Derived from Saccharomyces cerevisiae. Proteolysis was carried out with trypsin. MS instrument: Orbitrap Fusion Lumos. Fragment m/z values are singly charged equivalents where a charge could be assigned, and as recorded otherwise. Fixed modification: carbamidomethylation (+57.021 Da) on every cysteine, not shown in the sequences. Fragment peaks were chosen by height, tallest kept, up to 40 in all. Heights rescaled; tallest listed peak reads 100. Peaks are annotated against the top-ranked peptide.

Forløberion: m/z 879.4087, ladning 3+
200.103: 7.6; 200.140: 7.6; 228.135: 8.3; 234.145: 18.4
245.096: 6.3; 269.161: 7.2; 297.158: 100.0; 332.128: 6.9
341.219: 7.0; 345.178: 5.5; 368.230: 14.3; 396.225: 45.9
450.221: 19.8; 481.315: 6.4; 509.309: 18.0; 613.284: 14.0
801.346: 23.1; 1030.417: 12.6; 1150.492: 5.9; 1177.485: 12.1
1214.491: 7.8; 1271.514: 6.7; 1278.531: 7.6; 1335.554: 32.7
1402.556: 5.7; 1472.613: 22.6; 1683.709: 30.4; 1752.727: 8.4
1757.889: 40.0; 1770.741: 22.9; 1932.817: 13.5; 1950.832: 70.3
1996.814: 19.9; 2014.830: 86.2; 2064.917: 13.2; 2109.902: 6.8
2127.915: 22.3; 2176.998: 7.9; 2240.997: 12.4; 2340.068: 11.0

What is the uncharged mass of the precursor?
2635.204 Da, which is the difference m/z − 1.00728 multiplied by 3.

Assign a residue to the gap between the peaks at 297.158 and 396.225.
The gap is 99.067, which matches valine (V), residue mass 99.068.

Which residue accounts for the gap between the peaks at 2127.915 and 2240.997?
With a residue mass of 113.084, leucine or isoleucine (L/I) matches the gap of 113.082.

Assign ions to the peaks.
y2 234.145; y4 450.221; y5 613.284; y7 801.346; y10 1030.417; y11 1177.485; y12 1278.531; y13 1335.554; y14 1472.613; y16 1683.709; y17 1770.741; y19 2014.830; y20 2127.915; y21 2240.997; y22 2340.068; b3 297.158; b4 396.225; b5 509.309; y3-H2O 345.178; y17-H2O 1752.727; y19-CH4SO 1950.832; y19-H2O 1996.814; y20-H2O 2109.902; y21-CH4SO 2176.998; a3 269.161; a4 368.230; a5 481.315; int. AQ 200.103; int. QV-CO 200.140; int. QV 228.135; int. PM(+15.99) 245.096; int. PM(+15.99)S 332.128; int. QVI 341.219

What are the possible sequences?
PAQVILPM(+15.99)SPNHGTFGGDGMYSESK (confidence 95%)

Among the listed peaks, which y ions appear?
y2, y4, y5, y7, y10, y11, y12, y13, y14, y16, y17, y19, y20, y21 and y22.

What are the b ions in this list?
b3, b4 and b5.

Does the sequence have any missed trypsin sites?
No missed sites.

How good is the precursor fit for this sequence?
The error is -0.2 ppm, given a calculated m/z of 879.4088.